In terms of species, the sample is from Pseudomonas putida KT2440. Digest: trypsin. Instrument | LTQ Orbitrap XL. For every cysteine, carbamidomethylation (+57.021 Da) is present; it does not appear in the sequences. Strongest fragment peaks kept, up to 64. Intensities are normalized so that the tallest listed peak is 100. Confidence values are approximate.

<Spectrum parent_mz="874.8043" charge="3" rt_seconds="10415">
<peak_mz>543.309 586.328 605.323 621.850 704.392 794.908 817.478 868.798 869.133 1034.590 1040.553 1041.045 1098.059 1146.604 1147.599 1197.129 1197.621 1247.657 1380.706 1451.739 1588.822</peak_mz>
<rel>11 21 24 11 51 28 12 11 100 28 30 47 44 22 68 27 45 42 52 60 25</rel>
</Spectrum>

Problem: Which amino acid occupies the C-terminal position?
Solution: Arginine (R).

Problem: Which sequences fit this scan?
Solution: KTVVDGIAHIHASFNNTIVTITDR [99%]

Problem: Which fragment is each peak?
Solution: {"y5": 605.323, "y6": 704.392, "y7": 817.478, "y10": 1146.604, "y12": 1380.706, "y13": 1451.739, "y14": 1588.822, "y14²⁺": 794.908, "y19²⁺": 1040.553, "y20²⁺": 1098.059, "y21²⁺": 1147.599, "y22²⁺": 1197.129, "y23²⁺": 1247.657, "b5": 543.309, "b10": 1034.590, "b11²⁺": 586.328, "b12²⁺": 621.850, "precursor-H2O³⁺": 868.798, "precursor-NH3³⁺": 869.133, "y22²⁺ isotope": 1197.621}

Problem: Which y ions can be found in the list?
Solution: y5, y6, y7, y10, y12, y13, y14, y19, y20, y21, y22 and y23.